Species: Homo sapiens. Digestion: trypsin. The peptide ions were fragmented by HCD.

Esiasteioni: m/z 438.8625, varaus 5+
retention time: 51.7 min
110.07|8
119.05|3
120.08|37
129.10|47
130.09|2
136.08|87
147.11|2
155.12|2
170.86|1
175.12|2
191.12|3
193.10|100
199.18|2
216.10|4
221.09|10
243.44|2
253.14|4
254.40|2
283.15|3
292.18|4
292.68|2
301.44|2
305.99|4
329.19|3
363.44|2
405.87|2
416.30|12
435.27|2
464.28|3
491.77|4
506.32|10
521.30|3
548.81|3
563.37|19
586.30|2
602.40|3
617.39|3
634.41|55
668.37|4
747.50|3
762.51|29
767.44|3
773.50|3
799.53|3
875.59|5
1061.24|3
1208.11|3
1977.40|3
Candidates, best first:
  GYFARVHGVSQLIKAFLRK | 90%
Theoretical neutral mass: 2189.2586 Da; Precursor mass error: +8.0 ppm; Share of listed intensity explained: 82%; Bonds covered: 7 of 18; Protein's organism: Homo sapiens; Measured neutral mass: 2189.276 Da; Order not shown by the fragments: G1-Y2, F3-L12, L17-R18
Peak annotations:
m/z 147.11: y1
m/z 416.30: y3
m/z 563.37: y4
m/z 634.41: y5
m/z 762.51: y6
m/z 875.59: y7
m/z 221.09: b2
m/z 129.10: y1-H2O
m/z 130.09: y1-NH3
m/z 617.39: y5-NH3
m/z 193.10: a2
m/z 216.10: int(SQ)
m/z 329.19: int(SQL)
m/z 464.28: int(ARVH)
m/z 110.07: immonium H
m/z 120.08: immonium F
m/z 136.08: immonium Y